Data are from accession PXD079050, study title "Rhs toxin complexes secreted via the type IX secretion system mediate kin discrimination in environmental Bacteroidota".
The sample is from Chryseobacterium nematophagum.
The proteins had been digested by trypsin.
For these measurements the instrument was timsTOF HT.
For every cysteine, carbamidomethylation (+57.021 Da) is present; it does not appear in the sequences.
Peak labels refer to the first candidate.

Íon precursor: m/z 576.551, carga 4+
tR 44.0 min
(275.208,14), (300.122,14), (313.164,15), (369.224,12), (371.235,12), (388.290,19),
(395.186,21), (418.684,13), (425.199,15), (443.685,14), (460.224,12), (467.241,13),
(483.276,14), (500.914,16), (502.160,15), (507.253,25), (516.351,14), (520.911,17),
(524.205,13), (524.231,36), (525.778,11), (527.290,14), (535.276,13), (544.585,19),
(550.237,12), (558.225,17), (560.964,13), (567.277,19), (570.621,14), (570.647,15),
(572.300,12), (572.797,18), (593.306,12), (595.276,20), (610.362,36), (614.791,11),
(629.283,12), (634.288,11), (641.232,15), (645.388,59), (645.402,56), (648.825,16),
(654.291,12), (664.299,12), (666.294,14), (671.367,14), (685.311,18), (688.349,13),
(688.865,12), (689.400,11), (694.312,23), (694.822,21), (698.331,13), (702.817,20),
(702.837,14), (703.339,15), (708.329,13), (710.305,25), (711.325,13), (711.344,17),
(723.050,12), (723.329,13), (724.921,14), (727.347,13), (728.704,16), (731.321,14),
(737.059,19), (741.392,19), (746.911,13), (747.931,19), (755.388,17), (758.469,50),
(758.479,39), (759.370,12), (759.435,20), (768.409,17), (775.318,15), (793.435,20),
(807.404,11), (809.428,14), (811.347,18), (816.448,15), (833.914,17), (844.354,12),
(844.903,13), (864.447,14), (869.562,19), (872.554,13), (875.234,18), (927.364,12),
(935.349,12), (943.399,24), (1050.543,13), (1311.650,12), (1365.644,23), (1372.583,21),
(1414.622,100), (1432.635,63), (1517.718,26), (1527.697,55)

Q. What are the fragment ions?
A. 275.21 (y2 +KK) | 388.29 (y3 +L) | 516.35 (y4 +Q) | 645.39 (y5 +E) | 758.48 (y6 +L) | 689.40 (y12++) | 746.91 (y13++ +D) | 395.19 (b3 +HAW) | 524.23 (b4 +E) | 710.31 (b5 +W) | 811.35 (b6 +T) | 666.29 (b11++) | 1432.64 (b12 +T) | 371.24 (y6-NH3++) | 1414.62 (b12-H2O) | 1527.70 (b13-H2O) | 572.30 (precursor-NH3++++)

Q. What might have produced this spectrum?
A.
1) HAWEWTDKYGGTILEQLKK (99%)

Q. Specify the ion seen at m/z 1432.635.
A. m/z 1432.635 = b12; the first 12 residues (HAWEWTDKYGGT), charge 1+.

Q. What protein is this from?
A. Valine--tRNA ligase (valS, A0A3M7L923), residues 113 to 131.

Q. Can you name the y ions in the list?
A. y2, y3, y4, y5, y6, y12 and y13.

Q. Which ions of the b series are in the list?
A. b3, b4, b5, b6, b11 and b12.